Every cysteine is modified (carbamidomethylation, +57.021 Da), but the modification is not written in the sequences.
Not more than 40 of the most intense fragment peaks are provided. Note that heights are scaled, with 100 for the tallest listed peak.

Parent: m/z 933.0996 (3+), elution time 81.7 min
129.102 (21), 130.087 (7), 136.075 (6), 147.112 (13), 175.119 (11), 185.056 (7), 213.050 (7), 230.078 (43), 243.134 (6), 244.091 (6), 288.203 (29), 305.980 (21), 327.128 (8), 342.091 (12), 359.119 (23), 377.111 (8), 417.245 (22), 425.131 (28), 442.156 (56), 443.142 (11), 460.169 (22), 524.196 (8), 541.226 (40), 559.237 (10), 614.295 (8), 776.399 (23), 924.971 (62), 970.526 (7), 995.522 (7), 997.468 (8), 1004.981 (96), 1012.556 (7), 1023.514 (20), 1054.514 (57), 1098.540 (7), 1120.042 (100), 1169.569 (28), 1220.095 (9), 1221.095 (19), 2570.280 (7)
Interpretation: DNETVMVCPAEGFYATPGLGRDEIR - confident, 99%
Modifications: only the fixed ones | Formula: C119H185N33O41S2 | Precursor error: -2.8 ppm | Explained intensity: 78% | Bonds covered: 12 of 24 | Precursor neutral mass: 2796.277 Da | Order taken from the database: D1-N2, P9-E11, G12-T16, P17-D22
Interpreted peaks:
175.12,y1
288.20,y2
417.25,y3
1012.56,y9
776.40,y14²⁺
924.97,y17²⁺
1004.98,y18²⁺
1054.51,y19²⁺
1120.04,y20²⁺
1169.57,y21²⁺
1220.10,y22²⁺
230.08,b2
359.12,b3
460.17,b4
559.24,b5
995.52,y9-NH3
213.05,b2-NH3
342.09,b3-NH3
442.16,b4-H2O
443.14,b4-NH3
541.23,b5-H2O
243.13,int(EI)
244.09,int(NE)
136.08,Imm-Y

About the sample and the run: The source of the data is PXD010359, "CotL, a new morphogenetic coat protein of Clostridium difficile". Organism: Clostridioides difficile 630. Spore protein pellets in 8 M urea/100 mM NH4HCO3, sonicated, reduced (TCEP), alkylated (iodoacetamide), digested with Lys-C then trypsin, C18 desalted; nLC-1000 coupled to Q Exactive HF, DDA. Recorded for this sample: strain: 630; material: spores; extract: total spore proteins, urea 8 M. The protein sample was treated with trypsin for digestion. The instrument in this experiment was Q Exactive HF; ions were fragmented by HCD.